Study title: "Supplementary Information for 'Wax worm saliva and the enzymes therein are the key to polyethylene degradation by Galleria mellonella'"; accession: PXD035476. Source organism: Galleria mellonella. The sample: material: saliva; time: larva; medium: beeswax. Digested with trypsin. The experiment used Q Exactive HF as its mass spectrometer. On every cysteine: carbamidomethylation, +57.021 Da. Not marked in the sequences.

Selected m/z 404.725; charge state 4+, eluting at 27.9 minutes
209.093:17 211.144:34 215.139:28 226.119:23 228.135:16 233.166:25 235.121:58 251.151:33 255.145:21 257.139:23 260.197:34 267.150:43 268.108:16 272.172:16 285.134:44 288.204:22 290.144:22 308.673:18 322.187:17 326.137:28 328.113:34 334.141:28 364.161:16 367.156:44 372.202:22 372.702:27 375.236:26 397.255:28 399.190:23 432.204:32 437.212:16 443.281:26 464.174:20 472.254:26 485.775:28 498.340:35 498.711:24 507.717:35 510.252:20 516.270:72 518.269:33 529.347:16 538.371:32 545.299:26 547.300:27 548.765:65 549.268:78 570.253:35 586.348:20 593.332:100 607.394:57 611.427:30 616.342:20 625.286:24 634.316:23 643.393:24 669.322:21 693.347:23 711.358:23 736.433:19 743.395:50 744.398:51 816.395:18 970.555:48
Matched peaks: 607.394 (y5); 743.395 (b6); 970.555 (y8); 260.197 (y2); 215.139 (b2); 485.775 (y8 2+); 397.255 (y3); 545.299 (y9-H2O 2+); 372.202 (b6 2+); 736.433 (y6)
ID: TLFFHPHEPIHIK
Chance of being right: 99%
Alternative assignments: none
Molecular formula: C79H114N20O17 | Bonds covered: 7 of 12 | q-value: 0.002 | Measured neutral mass: 1614.871 Da | Residues the ladder does not order: T1-L2, F3-H5, P9-I10, I12-K13